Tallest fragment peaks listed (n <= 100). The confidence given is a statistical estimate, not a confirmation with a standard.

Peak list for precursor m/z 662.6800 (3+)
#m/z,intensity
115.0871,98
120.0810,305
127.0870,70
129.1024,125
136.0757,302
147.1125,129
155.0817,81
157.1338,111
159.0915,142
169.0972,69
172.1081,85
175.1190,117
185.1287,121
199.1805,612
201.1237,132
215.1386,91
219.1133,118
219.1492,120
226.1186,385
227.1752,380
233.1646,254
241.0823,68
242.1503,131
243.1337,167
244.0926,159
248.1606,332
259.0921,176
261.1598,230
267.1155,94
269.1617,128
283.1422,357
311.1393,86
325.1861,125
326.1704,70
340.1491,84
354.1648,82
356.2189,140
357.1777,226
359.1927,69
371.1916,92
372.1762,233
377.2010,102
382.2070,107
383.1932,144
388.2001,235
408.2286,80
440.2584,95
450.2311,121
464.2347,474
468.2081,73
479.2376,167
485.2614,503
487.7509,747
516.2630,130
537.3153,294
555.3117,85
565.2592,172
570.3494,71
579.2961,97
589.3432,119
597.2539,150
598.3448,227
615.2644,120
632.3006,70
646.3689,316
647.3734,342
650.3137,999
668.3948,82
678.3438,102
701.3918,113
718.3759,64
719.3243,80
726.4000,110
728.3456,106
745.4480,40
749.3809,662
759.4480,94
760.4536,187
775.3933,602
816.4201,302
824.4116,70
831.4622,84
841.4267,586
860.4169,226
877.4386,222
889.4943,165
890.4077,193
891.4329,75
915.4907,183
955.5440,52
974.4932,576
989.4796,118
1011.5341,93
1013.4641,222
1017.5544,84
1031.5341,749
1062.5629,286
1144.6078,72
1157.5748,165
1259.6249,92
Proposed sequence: IIEELQDLGPQVWSETK selected as M+1
Est. probability: 0.90
Calculated mass: 1984.0153 Da
Intensity explained: 55%
Backbone bonds with an ion: 15 of 16
From protein: Protein OS-9 (OS9, Q13438)
Location: 272-288
Protein's organism: Homo sapiens
Assigned peaks: 147.1125: y1, 248.1606: y2, 377.2010: y3, 464.2347: y4, 650.3137: y5, 749.3809: y6, 877.4386: y7, 974.4932: y8, 487.7509: y8^2+, 516.2630: y9^2+, 1144.6078: y10, 1259.6249: y11, 227.1752: b2, 356.2189: b3, 485.2614: b4, 598.3448: b5, 726.4000: b6, 841.4267: b7, 1011.5341: b9, 129.1024: y1-18, 359.1927: y3-18, 632.3006: y5-18, 860.4169: y7-17, 479.2376: y8-17^2+, 824.4116: b7-17, 199.1805: a2, 570.3494: a5, 127.0870: internal GP-28, 155.0817: internal GP, 215.1386: internal IE-28, 226.1186: internal PQ, 241.0823: internal EE-18, 242.1503: internal LQ, 243.1337: internal IE, 244.0926: internal QD, 259.0921: internal EE, 283.1422: internal GPQ, 325.1861: internal PQV, 354.1648: internal IEE-18, 357.1777: internal LQD, 371.1916: internal ELQ, 372.1762: internal IEE, 382.2070: internal GPQV, 383.1932: internal DLGP, 159.0915: imm. W

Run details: Taxon: Homo sapiens. Protein digestion was performed with trypsin. Spectra were acquired by HCD fragmentation.